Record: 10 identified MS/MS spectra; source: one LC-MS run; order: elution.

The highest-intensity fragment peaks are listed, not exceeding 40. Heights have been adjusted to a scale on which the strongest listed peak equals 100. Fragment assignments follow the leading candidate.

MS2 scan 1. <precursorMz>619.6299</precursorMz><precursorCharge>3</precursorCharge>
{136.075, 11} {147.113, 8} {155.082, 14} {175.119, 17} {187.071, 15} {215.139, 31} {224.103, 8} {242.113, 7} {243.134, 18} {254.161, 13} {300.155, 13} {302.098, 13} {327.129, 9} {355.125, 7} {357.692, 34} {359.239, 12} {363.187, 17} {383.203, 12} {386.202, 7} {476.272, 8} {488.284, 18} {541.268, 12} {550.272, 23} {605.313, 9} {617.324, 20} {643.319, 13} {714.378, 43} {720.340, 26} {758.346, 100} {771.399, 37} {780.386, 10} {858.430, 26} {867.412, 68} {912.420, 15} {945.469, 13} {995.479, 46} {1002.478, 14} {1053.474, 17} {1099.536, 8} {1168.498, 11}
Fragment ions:
175.119 y1
359.239 y3
488.284 y4
617.324 y5
714.378 y6
357.692 y6++
771.399 y7
386.202 y7++
858.430 y8
945.469 y9
1002.478 y10
1099.536 y11
550.272 y11++
254.161 b2
383.203 b3
643.319 b5
758.346 b6
912.420 b8
541.268 y11-H2O++
155.082 int PG
224.103 int PGS-H2O
242.113 int PGS
136.075 Y immonium
Potential peptides:
1. RPEPYDPGSSGPEEALR: 99%
Matched intensity: 59%

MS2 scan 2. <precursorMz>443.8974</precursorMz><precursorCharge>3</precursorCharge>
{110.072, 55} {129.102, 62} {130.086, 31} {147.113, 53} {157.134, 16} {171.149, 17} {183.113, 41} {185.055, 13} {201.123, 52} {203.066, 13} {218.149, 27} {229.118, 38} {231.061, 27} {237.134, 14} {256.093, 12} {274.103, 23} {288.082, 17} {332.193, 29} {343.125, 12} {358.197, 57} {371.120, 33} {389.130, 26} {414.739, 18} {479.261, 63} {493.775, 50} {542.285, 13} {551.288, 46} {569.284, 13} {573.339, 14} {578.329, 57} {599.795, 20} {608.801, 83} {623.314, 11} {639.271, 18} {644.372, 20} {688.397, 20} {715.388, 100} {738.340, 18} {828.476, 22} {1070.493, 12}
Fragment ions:
147.113 y1
218.149 y2
332.193 y3
479.261 y4
578.329 y5
715.388 y6
358.197 y6++
828.476 y7
414.739 y7++
493.775 y9++
551.288 y10++
608.801 y11++
229.118 b2
129.102 y1-H2O
130.086 y1-NH3
542.285 y10-H2O++
599.795 y11-H2O++
201.123 a2
203.066 int DD-CO
231.061 int DD
237.134 int HV
256.093 int DGT-H2O
274.103 int DGT
288.082 int DDG
389.130 int DDGT
110.072 H immonium
Potential peptides:
1. LDDGTIHVFNAK: 99%
Matched intensity: 80%

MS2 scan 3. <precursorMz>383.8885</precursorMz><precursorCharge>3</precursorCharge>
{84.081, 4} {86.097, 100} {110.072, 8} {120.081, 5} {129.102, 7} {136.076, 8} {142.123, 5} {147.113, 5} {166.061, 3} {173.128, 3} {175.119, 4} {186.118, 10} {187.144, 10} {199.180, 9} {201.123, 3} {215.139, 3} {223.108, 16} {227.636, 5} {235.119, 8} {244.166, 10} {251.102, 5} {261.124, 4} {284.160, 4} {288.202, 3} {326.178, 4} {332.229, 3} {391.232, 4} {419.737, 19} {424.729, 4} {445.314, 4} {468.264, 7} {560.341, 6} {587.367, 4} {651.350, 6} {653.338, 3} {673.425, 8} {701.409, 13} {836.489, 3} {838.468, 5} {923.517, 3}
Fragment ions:
175.119 y1
288.202 y2
587.367 y4
701.409 y5
838.468 y6
419.737 y6++
468.264 y7++
215.139 b2
187.144 a2
235.119 int PH
86.097 L/I immonium
110.072 H immonium
Potential peptides:
1. ITPHNWLLR: 99%
Matched intensity: 54%
Another precursor seems to contribute: ILSYLDIGKK (3+), giving y1 147.113, y3 332.229, y4 445.314, y5 560.341, y6 673.425, y7 836.489, y8 923.517

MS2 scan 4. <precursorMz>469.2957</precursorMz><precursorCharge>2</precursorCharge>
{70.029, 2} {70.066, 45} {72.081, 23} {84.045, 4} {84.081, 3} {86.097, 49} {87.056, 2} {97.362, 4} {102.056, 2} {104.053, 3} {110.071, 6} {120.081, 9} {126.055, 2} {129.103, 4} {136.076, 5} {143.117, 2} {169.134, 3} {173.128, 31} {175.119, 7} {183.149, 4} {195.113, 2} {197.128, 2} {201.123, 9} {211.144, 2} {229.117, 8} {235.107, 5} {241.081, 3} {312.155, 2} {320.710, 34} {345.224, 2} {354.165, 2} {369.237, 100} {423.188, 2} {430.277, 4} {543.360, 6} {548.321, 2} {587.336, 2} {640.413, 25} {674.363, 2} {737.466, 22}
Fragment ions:
175.119 y1
430.277 y4
543.360 y5
640.413 y6
320.710 y6++
737.466 y7
369.237 y7++
201.123 b2
173.128 a2
183.149 int IP-CO
195.113 int PP
211.144 int IP
70.066 P immonium
86.097 L/I immonium
Potential peptides:
1. SIPPLAALR: 99%
Matched intensity: 76%

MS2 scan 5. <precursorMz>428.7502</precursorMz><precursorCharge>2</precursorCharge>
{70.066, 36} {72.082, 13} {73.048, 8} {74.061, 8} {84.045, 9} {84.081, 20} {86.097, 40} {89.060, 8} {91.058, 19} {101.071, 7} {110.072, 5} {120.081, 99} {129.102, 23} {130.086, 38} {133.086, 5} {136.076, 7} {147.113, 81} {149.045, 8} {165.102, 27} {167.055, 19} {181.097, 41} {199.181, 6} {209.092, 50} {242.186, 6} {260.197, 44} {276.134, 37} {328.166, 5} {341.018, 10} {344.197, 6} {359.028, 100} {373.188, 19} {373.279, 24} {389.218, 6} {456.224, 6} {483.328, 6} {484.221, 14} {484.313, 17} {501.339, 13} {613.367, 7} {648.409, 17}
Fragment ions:
147.113 y1
260.197 y2
373.279 y3
501.339 y4
648.409 y5
209.092 b2
484.221 b4
129.102 y1-H2O
130.086 y1-NH3
242.186 y2-H2O
483.328 y4-H2O
484.313 y4-NH3
84.045 a1
181.097 a2
328.166 a3
456.224 a4
276.134 int FQ
373.188 int PFQ
389.218 int FQI
70.066 P immonium
84.081 K-NH3 immonium
86.097 L/I immonium
101.071 Q immonium
120.081 F immonium
Potential peptides:
1. [-17.0265]-QPFQILK: 99%
Matched intensity: 72%

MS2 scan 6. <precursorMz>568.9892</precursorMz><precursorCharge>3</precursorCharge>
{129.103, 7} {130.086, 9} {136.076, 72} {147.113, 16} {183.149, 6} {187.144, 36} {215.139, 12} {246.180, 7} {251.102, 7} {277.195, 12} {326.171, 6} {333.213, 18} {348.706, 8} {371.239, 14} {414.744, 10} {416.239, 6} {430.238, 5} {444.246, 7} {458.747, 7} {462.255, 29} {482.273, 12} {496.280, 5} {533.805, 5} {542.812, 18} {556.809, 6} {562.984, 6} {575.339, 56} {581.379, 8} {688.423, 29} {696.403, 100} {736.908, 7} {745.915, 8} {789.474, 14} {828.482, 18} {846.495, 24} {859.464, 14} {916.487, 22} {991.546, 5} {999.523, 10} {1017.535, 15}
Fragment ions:
147.113 y1
246.180 y2
333.213 y3
462.255 y4
575.339 y5
688.423 y6
789.474 y7
846.495 y8
745.915 y13++
215.139 b2
371.239 b3
581.379 b5
696.403 b6
348.706 b6++
859.464 b7
430.238 b7++
916.487 b8
458.747 b8++
1017.535 b9
129.103 y1-H2O
130.086 y1-NH3
444.246 y4-H2O
828.482 y8-H2O
414.744 y8-H2O++
991.546 y9-H2O
496.280 y9-H2O++
736.908 y13-H2O++
999.523 b9-H2O
556.809 b10-H2O++
187.144 a2
562.984 precursor-H2O+++
326.171 int PID
482.273 int RPID
136.076 Y immonium
Potential peptides:
1. TLRPIDYGTLIESVK: 99%
Matched intensity: 92%

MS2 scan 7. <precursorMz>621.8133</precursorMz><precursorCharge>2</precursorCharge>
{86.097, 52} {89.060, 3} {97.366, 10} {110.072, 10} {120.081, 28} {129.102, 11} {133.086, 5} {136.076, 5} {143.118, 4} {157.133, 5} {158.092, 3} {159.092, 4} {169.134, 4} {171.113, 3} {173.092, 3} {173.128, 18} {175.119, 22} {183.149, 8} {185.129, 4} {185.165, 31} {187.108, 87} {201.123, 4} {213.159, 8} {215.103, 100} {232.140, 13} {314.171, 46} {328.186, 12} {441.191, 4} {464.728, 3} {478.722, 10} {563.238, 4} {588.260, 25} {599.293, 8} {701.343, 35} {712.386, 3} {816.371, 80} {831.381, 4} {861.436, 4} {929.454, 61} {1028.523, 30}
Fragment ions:
175.119 y1
441.191 y3
588.260 y4
701.343 y5
816.371 y6
929.454 y7
1028.523 y8
215.103 b2
314.171 b3
158.092 y1-NH3
187.108 a2
185.165 int VI-CO
213.159 int VI
328.186 int VID
86.097 L/I immonium
120.081 F immonium
136.076 Y immonium
Potential peptides:
1. DVVIDIFCYR: 90%

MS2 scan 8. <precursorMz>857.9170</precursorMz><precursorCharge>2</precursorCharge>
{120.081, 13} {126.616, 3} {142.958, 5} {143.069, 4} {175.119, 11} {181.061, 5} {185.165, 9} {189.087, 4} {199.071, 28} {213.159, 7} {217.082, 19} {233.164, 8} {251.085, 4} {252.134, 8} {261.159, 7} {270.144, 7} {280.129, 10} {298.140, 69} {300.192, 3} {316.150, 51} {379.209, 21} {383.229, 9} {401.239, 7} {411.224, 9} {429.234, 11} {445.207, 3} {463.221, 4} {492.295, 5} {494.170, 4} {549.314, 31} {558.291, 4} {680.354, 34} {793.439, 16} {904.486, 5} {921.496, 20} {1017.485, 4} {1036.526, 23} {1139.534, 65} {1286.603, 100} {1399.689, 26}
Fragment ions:
175.119 y1
379.209 y3
492.295 y4
549.314 y5
680.354 y6
793.439 y7
921.496 y8
1036.526 y9
1139.534 y10
1286.603 y11
1399.689 y12
217.082 b2
316.150 b3
429.234 b4
199.071 b2-H2O
298.140 b3-H2O
411.224 b4-H2O
558.291 b5-H2O
189.087 a2
401.239 a4
185.165 int VI-CO
213.159 int VI
233.164 int IF-CO
251.085 int FC
261.159 int IF
300.192 int SVI
494.170 int FCDQ
120.081 F immonium
Potential peptides:
1. ESVIFCDQIMGLGFR: 90%

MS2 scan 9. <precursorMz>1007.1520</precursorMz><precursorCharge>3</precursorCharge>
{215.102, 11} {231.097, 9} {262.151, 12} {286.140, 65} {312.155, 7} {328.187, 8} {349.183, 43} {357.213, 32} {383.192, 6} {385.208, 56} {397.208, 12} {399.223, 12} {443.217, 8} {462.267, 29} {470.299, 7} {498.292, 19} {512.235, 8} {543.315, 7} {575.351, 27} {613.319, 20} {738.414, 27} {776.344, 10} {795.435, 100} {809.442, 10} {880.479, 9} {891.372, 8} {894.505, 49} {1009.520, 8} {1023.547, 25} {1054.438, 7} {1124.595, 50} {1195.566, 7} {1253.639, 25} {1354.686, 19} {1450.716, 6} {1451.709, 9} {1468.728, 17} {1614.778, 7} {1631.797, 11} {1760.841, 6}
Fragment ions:
262.151 y2
349.183 y3
462.267 y4
575.351 y5
738.414 y6
795.435 y7
894.505 y8
1023.547 y9
1124.595 y10
1253.639 y11
1354.686 y12
1468.728 y13
1631.797 y14
1760.841 y15
286.140 b3
385.208 b4
498.292 b5
613.319 b6
809.442 b8
880.479 b9
1009.520 b10
1450.716 y13-H2O
1451.709 y13-NH3
1614.778 y14-NH3
1195.566 y21-NH3++
357.213 a4
470.299 a5
215.102 int VD
231.097 int TE
312.155 int DPV
328.187 int DVI
383.192 int DPVA
397.208 int PVAE
443.217 int DVID
Potential peptides:
1. AVDVIDPVAESYEYNTETEVGYLLSSR: 99%
Matched intensity: 94%

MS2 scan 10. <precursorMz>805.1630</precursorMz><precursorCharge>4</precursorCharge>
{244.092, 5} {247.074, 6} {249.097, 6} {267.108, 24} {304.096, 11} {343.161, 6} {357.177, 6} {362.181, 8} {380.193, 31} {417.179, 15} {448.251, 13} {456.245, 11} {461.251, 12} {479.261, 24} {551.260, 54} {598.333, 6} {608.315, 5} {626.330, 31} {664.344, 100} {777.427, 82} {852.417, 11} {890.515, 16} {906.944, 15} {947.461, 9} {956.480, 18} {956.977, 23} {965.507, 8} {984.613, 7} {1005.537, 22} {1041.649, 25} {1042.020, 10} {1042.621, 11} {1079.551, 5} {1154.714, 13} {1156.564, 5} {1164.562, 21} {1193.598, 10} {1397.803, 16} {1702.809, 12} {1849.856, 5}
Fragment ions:
448.251 y4
551.260 y5
664.344 y6
777.427 y7
890.515 y8
1005.537 y9
1193.598 y11
267.108 b2
380.193 b3
479.261 b4
626.330 b5
852.417 b7
965.507 b8
1079.551 b9
906.944 b15++
956.480 b16++
1164.562 b20++
249.097 b2-H2O
362.181 b3-H2O
461.251 b4-H2O
608.315 b5-H2O
598.333 a5
247.074 int MD
304.096 int GMD
357.177 int EIN
417.179 int LGMD
956.977 b16++ isotope
Potential peptides:
1. EHIVFPEINFDKVDEVLGMDIIICTTAR: 90%

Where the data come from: The sample was obtained from Paracoccus denitrificans SD1. The sample: material: cells. Digestion was done with trypsin. Instrument = Orbitrap Exploris 480; fragmentation = HCD.